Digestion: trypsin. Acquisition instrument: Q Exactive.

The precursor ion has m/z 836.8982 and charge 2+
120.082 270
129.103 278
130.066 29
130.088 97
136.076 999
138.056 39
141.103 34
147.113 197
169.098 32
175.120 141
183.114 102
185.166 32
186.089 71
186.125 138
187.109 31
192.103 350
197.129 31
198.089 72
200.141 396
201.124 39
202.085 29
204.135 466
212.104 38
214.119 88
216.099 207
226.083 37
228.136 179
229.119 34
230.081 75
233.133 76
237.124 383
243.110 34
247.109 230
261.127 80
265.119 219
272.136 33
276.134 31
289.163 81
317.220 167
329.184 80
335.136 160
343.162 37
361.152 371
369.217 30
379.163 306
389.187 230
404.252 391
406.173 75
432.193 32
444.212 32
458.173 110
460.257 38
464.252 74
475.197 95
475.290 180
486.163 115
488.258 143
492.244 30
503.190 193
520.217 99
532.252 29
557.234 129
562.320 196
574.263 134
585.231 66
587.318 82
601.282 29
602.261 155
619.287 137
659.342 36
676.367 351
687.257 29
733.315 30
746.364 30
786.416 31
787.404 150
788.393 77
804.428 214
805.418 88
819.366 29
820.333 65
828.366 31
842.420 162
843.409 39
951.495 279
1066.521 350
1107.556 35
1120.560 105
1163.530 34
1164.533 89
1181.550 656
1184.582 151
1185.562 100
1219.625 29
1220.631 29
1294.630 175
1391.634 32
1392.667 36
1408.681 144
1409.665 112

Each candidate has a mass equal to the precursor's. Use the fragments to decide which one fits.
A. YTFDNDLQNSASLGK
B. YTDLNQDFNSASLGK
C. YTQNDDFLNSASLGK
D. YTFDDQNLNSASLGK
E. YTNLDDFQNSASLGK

Candidate E. Matched b and y ion counts: 10 for A, 10 for B, 9 for C, 9 for D and 16 for E.

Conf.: 99%
Matched peaks:
m/z 147.11: y1
m/z 204.14: y2
m/z 317.22: y3
m/z 404.25: y4
m/z 475.29: y5
m/z 562.32: y6
m/z 676.37: y7
m/z 804.43: y8
m/z 951.50: y9
m/z 1066.52: y10
m/z 1181.55: y11
m/z 1294.63: y12
m/z 1408.68: y13
m/z 265.12: b2
m/z 379.16: b3
m/z 492.24: b4
m/z 129.10: y1-H2O
m/z 130.09: y1-NH3
m/z 186.13: y2-H2O
m/z 187.11: y2-NH3
m/z 659.34: y7-NH3
m/z 786.42: y8-H2O
m/z 787.40: y8-NH3
m/z 1163.53: y11-H2O
m/z 1164.53: y11-NH3
m/z 746.36: y14-H2O²⁺
m/z 247.11: b2-H2O
m/z 361.15: b3-H2O
m/z 237.12: a2
m/z 464.25: a4
m/z 183.11: internal-SL-H2O
m/z 198.09: internal-TN-H2O
m/z 200.14: internal-NL-CO
m/z 201.12: internal-SL
m/z 202.09: internal-NS
m/z 216.10: internal-TN
m/z 228.14: internal-NL
m/z 229.12: internal-LD
m/z 243.11: internal-QN
m/z 276.13: internal-FQ
m/z 329.18: internal-TNL
m/z 343.16: internal-NLD
m/z 444.21: internal-TNLD
m/z 120.08: Imm-F
m/z 136.08: Imm-Y